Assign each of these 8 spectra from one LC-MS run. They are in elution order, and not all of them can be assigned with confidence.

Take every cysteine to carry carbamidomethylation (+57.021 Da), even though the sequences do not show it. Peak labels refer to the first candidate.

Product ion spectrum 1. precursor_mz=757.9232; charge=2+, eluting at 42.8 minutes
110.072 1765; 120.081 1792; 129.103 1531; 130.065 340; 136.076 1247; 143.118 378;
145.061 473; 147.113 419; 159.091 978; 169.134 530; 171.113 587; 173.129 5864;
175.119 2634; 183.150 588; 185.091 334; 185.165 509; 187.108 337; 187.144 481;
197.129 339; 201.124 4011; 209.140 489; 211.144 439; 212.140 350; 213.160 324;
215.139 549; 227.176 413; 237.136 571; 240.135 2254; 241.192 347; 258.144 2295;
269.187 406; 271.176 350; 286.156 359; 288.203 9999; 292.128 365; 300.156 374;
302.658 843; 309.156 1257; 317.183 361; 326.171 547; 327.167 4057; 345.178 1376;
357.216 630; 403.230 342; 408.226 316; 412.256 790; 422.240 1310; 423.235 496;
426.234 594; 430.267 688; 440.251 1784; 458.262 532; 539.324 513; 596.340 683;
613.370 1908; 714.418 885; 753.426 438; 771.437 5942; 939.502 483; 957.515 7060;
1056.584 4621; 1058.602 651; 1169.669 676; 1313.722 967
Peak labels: [(175.12, "y1"), (288.20, "y2"), (403.23, "y3"), (613.37, "y5"), (714.42, "y6"), (771.44, "y7"), (957.52, "y8"), (1056.58, "y9"), (1169.67, "y10"), (1313.72, "y12"), (201.12, "b2"), (258.14, "b3"), (345.18, "b4"), (458.26, "b5"), (271.18, "y2-NH3"), (596.34, "y5-NH3"), (753.43, "y7-H2O"), (939.50, "y8-H2O"), (240.14, "b3-H2O"), (327.17, "b4-H2O"), (440.25, "b5-H2O"), (539.32, "b6-H2O"), (173.13, "a2"), (317.18, "a4"), (430.27, "a5"), (143.12, "int(IG-CO)"), (145.06, "int(GS)"), (171.11, "int(IG)"), (183.15, "int(PL-CO)"), (185.17, "int(IV-CO)"), (211.14, "int(PL)"), (213.16, "int(IV)"), (286.16, "int(VW)"), (326.17, "int(PLD)"), (357.22, "int(GSIV)"), (159.09, "immonium W")]
Peptide call: SIGSIVWGTPLDLR picked at isotope +1 (near certain)
Mods: none
Cleavages seen: 11 of 13

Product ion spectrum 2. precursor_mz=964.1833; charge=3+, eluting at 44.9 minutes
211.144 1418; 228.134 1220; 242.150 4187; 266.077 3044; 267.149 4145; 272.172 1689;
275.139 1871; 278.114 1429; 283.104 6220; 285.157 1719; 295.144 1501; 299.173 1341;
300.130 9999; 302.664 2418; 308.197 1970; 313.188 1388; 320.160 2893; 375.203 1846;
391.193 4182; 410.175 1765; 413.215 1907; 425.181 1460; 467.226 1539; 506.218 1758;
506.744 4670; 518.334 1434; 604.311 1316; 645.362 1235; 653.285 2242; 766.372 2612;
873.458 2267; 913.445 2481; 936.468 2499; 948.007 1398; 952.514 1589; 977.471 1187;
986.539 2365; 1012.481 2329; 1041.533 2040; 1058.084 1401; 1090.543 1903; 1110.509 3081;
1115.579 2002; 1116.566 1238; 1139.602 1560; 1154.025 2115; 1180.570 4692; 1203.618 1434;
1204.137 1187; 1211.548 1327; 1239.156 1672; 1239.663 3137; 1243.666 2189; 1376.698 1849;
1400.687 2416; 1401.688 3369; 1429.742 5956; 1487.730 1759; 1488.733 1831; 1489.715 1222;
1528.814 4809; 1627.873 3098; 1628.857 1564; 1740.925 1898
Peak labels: [(645.36, "y6"), (873.46, "y8"), (986.54, "y9"), (1115.58, "y10"), (1243.67, "y11"), (1429.74, "y13"), (1528.81, "y14"), (1627.87, "y15"), (1058.08, "y19++"), (1139.60, "y20++"), (1239.16, "y22++"), (300.13, "b3"), (413.22, "b4"), (952.51, "b17++"), (283.10, "b3-NH3"), (467.23, "b5-NH3"), (1628.86, "b15-H2O"), (299.17, "int(GQL)"), (313.19, "int(QLA)"), (375.20, "int(NFI)"), (425.18, "int(YNF)"), (1239.66, "y22++ M+1")]
Peptide call: NGQLAQYNFILVVGEKELNNGTVNVR picked at isotope +1 (very likely) or NGQLAQ(+0.98)YNFILVVGEKELNNGTVNVR (long shot)
A deamidated peptide is hard to tell from a heavier isotope of the unmodified one.
Mods: none
Cleavages seen: 12 of 25

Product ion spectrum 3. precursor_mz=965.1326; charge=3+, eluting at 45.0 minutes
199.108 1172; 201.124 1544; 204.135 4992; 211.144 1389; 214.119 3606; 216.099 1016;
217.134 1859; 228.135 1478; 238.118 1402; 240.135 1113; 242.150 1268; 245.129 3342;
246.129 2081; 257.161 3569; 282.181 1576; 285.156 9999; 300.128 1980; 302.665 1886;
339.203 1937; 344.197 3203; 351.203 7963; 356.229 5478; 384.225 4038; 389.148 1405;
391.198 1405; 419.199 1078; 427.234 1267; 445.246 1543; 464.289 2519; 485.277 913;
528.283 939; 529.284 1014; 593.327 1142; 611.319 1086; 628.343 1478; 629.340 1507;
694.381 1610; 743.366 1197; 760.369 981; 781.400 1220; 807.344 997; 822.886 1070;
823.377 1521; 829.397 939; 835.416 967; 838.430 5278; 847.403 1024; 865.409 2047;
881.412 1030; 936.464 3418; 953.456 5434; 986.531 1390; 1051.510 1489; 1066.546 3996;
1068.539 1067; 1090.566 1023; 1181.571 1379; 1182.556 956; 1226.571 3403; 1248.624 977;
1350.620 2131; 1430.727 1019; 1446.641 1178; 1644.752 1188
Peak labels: [(204.14, "y2"), (351.20, "y3"), (464.29, "y4"), (593.33, "y5"), (694.38, "y6"), (781.40, "y7"), (838.43, "y8"), (953.46, "y9"), (1066.55, "y10"), (1226.57, "y11"), (1446.64, "y13"), (1644.75, "y15"), (822.89, "y15++"), (214.12, "b3"), (285.16, "b4"), (384.23, "b5"), (628.34, "b7"), (1248.62, "b13"), (257.16, "a4"), (356.23, "a5"), (199.11, "int(PT)"), (201.12, "int(VT)"), (217.13, "int(PF-CO)"), (228.14, "int(VGA)"), (245.13, "int(PF)"), (344.20, "int(VPF)"), (389.15, "int(CLD)"), (445.25, "int(PFVT)")]
Peptide call: GVGAVPFVTTTMSPTGYCLDGSTEIFGK picked at isotope +1 (near certain)
Mods: only the fixed ones
Cleavages seen: 16 of 27

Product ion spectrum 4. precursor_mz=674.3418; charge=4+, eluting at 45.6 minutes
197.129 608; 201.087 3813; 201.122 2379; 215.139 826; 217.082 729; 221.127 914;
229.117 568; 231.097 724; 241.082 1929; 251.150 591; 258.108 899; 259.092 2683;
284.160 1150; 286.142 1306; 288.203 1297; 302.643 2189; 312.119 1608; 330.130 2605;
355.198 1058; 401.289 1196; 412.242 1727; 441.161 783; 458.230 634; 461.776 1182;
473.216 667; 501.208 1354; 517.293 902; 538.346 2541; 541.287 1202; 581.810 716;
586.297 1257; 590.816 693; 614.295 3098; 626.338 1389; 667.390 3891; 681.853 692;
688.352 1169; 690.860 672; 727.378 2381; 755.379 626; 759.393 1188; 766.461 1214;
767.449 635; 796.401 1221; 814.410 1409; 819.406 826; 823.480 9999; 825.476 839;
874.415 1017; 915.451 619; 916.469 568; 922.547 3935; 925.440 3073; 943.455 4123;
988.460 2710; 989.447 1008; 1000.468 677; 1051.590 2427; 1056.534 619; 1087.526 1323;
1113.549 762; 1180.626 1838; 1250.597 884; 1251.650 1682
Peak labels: [(288.20, "y2"), (401.29, "y3"), (538.35, "y4"), (667.39, "y5"), (766.46, "y6"), (823.48, "y7"), (412.24, "y7++"), (922.55, "y8"), (461.78, "y8++"), (1051.59, "y9"), (1180.63, "y10"), (590.82, "y10++"), (626.34, "y11++"), (690.86, "y12++"), (755.38, "y13++"), (819.41, "y15++"), (501.21, "b4"), (614.30, "b5"), (727.38, "b6"), (814.41, "b7"), (943.46, "b8"), (1056.53, "b9"), (1113.55, "b10"), (517.29, "y9-H2O++"), (581.81, "y10-H2O++"), (681.85, "y12-H2O++"), (796.40, "b7-H2O"), (925.44, "b8-H2O"), (221.13, "a2"), (473.22, "a4"), (586.30, "a5"), (915.45, "a8"), (201.09, "int(AE)"), (201.12, "int(LS)"), (217.08, "int(SE)"), (229.12, "int(EV)"), (231.10, "int(EE-CO)"), (241.08, "int(EE-H2O)"), (251.15, "int(HL)"), (258.11, "int(GAE)"), (259.09, "int(EE)"), (286.14, "int(EVG)"), (312.12, "int(AEE-H2O)"), (330.13, "int(AEE)")]
Peptide call: TFDHLLSEIGAEEAEEVGVEHLLR picked at isotope +1 (near certain)
Mods: none
Cleavages seen: 19 of 23

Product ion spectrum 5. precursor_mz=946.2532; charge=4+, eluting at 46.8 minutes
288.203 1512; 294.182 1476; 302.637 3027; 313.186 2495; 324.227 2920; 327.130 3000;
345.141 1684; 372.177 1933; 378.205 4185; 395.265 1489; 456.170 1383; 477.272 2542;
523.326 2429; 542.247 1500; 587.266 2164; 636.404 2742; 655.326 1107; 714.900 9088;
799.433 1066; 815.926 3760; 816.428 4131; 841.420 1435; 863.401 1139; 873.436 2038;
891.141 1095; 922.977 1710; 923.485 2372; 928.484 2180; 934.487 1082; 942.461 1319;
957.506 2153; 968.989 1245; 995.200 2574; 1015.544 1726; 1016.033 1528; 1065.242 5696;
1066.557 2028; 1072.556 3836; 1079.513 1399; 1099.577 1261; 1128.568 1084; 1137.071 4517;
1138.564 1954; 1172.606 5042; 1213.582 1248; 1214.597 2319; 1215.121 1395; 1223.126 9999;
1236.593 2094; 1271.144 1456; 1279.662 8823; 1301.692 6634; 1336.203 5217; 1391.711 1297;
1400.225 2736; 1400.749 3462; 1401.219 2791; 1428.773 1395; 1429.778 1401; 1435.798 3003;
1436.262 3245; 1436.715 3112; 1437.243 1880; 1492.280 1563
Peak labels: [(288.20, "y2"), (1428.77, "y13"), (714.90, "y13++"), (815.93, "y15++"), (873.44, "y16++"), (922.98, "y17++"), (1015.54, "y19++"), (1072.56, "y20++"), (1137.07, "y21++"), (1172.61, "y22++"), (1223.13, "y23++"), (1279.66, "y24++"), (1336.20, "y25++"), (891.14, "y25+++"), (1400.23, "y26++"), (957.51, "y27+++"), (1492.28, "y28++"), (995.20, "y28+++"), (1065.24, "y30+++"), (372.18, "b3"), (587.27, "b5"), (1128.57, "y21-NH3++"), (1214.60, "y23-NH3++"), (1271.14, "y24-NH3++"), (1391.71, "y26-NH3++"), (1066.56, "b20-H2O++"), (313.19, "int(LAQ)"), (324.23, "int(PLL)"), (327.13, "int(ENT-H2O)"), (345.14, "int(ENT)"), (395.27, "int(PLLA)"), (523.33, "int(PLLAQ)"), (636.40, "int(PLLAQL)"), (816.43, "y15++ M+1"), (923.49, "y17++ M+1"), (1429.78, "y13 M+1")]
Peptide call: LEENTPLLAQLITAENGKVDSDARGEISSAIQQLR picked at isotope +2 (near certain)
Mods: none
Cleavages seen: 17 of 34

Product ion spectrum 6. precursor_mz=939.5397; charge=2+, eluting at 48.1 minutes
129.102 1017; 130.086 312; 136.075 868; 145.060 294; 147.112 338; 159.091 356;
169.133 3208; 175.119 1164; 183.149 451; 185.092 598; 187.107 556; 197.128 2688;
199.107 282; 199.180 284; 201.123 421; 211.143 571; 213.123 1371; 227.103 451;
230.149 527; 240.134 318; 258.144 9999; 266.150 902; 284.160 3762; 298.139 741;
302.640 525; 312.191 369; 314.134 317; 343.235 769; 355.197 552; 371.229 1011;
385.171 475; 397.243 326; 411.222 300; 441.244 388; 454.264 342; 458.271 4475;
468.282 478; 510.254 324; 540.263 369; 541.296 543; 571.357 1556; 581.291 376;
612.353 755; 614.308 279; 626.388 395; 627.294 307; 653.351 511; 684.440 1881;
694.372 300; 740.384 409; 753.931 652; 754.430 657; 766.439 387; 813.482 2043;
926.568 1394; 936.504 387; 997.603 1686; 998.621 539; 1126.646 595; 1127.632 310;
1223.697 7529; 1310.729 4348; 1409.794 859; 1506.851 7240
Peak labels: [(175.12, "y1"), (458.27, "y4"), (571.36, "y5"), (684.44, "y6"), (813.48, "y7"), (926.57, "y8"), (997.60, "y9"), (1126.65, "y10"), (1223.70, "y11"), (612.35, "y11++"), (1310.73, "y12"), (1409.79, "y13"), (1506.85, "y14"), (753.93, "y14++"), (145.06, "b2"), (258.14, "b3"), (371.23, "b4"), (468.28, "b5"), (441.24, "y4-NH3"), (240.13, "b3-H2O"), (230.15, "a3"), (343.24, "a4"), (169.13, "int(PV-CO)"), (183.15, "int(LP-CO)"), (185.09, "int(SP)"), (187.11, "int(VS)"), (197.13, "int(PV)"), (199.11, "int(PE-CO)"), (211.14, "int(LP)"), (227.10, "int(PE)"), (266.15, "int(PVS-H2O)"), (284.16, "int(PVS)"), (298.14, "int(PEA)"), (314.13, "int(SPE)"), (385.17, "int(SPEA)"), (397.24, "int(LPVS)"), (411.22, "int(PEAL)"), (510.25, "int(PVSPE)"), (540.26, "int(PEALE)"), (581.29, "int(PVSPEA)"), (653.35, "int(PEALEL)"), (754.43, "y14++ M+1")]
Peptide call: SGLLPVSPEALELLPSVR picked at isotope +1 (near certain)
Mods: none
Cleavages seen: 14 of 17

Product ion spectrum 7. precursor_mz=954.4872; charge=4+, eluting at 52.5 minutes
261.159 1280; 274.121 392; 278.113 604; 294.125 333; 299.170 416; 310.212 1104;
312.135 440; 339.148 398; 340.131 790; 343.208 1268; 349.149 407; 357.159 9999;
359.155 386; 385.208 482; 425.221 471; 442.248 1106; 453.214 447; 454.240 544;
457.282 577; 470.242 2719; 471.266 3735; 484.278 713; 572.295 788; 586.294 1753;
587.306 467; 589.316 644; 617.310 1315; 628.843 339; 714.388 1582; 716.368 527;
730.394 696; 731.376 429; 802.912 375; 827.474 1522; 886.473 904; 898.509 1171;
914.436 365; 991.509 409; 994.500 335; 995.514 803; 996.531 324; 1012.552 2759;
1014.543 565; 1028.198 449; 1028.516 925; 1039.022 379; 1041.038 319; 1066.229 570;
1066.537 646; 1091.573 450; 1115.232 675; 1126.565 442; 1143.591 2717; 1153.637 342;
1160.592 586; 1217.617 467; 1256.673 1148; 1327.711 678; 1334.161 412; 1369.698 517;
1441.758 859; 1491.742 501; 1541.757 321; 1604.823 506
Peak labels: [(343.21, "y3"), (471.27, "y4"), (586.29, "y5"), (714.39, "y6"), (827.47, "y7"), (898.51, "y8"), (1012.55, "y9"), (1143.59, "y10"), (572.30, "y10++"), (1256.67, "y11"), (628.84, "y11++"), (1327.71, "y12"), (1441.76, "y13"), (1604.82, "y14"), (802.91, "y14++"), (991.51, "y17++"), (1041.04, "y18++"), (1091.57, "y19++"), (1217.62, "y21++"), (1491.74, "y27++"), (1028.52, "y28+++"), (1115.23, "y30+++"), (357.16, "b3"), (470.24, "b4"), (617.31, "b5"), (730.39, "b6"), (454.24, "y4-NH3"), (1126.57, "y10-NH3"), (339.15, "b3-H2O"), (1541.76, "b28-NH3++"), (442.25, "a4"), (589.32, "a5"), (261.16, "int(LF)"), (278.11, "int(YN)"), (299.17, "int(NAL)"), (310.21, "int(PVL)"), (349.15, "int(YNA)"), (457.28, "int(PVLF)")]
Peptide call: CPVLFITGSVASFN(+0.98)HTVYTLYNALMNALKDQPAR picked at isotope +2 (toss-up) or CPVLFITGSVASFNHTVYTLYNALMNALKDQPAR picked at isotope +3 (toss-up)
A deamidated peptide is hard to tell from a heavier isotope of the unmodified one.

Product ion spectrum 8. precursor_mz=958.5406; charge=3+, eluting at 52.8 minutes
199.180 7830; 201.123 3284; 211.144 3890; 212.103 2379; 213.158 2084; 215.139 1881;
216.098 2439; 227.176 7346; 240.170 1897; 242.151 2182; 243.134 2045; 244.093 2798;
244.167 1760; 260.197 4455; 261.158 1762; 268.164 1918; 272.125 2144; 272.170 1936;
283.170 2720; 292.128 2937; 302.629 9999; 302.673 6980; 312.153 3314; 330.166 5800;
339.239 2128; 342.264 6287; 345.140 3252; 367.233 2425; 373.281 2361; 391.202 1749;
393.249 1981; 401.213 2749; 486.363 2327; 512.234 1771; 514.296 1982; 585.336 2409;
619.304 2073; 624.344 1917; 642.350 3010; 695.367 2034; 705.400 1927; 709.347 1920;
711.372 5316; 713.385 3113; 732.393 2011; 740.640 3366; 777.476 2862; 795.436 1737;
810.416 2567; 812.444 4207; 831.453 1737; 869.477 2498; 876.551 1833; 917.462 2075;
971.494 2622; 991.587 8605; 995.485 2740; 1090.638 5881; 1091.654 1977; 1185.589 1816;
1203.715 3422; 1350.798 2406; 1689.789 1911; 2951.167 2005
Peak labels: [(260.20, "y2"), (373.28, "y3"), (486.36, "y4"), (777.48, "y6"), (876.55, "y7"), (991.59, "y8"), (1090.64, "y9"), (1203.72, "y10"), (1350.80, "y11"), (215.14, "b2"), (330.17, "b3"), (642.35, "b6"), (713.39, "b7"), (812.44, "b8"), (869.48, "b9"), (312.15, "b3-H2O"), (624.34, "b6-H2O"), (695.37, "b7-H2O"), (795.44, "b8-NH3"), (242.15, "int(AAV)"), (268.16, "int(GPI)"), (345.14, "int(TNE)"), (367.23, "int(VGPI)")]
Peptide call: LTDLQAAVGPIVTNEFLVDVYQILLK picked at isotope +1 (very likely)
Mods: none
Cleavages seen: 15 of 25

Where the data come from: Sampled organism(s): Echinococcus multilocularis. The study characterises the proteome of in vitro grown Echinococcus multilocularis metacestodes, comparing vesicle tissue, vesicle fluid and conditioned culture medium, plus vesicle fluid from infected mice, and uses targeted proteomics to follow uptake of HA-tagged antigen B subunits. The proteins had been digested by trypsin. The experiment used HCD for fragmentation.